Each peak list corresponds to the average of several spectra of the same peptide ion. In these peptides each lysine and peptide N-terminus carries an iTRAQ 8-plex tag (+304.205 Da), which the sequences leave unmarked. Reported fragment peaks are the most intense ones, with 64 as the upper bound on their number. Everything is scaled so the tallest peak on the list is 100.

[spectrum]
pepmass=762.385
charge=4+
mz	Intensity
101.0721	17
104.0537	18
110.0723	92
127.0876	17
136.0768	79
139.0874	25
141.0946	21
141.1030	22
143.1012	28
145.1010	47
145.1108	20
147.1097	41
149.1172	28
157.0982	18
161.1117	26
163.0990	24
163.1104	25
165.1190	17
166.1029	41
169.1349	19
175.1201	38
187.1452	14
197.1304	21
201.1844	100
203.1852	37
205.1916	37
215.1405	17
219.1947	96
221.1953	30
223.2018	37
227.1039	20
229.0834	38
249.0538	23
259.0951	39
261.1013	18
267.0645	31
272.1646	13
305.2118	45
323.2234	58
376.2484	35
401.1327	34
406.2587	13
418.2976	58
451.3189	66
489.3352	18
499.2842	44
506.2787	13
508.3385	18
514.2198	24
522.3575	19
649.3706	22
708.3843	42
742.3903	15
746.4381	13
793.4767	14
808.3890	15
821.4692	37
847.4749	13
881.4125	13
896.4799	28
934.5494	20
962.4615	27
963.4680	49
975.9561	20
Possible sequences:
1. TSGTGLLYSTFSHYDDVRPGEVGQR | 0.90
Molecular formula: C126[13C]7H204N37[15N]O44
Cleavages seen: 8 of 24
From protein: Large ribosomal subunit assembly factor BipA (bipA, P0DTT0)
Residues: 459-483
Residues whose order the peaks leave open: S2-G5, Y8-T10, F11-D16, V17-R18, P19-Q24
Assignments:
101.0721: immonium Q
110.0723: immonium H
136.0768: immonium Y
175.1201: y1
272.1646: int TGL
305.2118: whole tag
406.2587: b1
499.2842: y9^2
708.3843: b5
742.3903: y7
793.4767: a6
821.4692: b6
881.4125: y15^2
934.5494: b7

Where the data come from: Species sampled: Escherichia coli. Fragmented using HCD.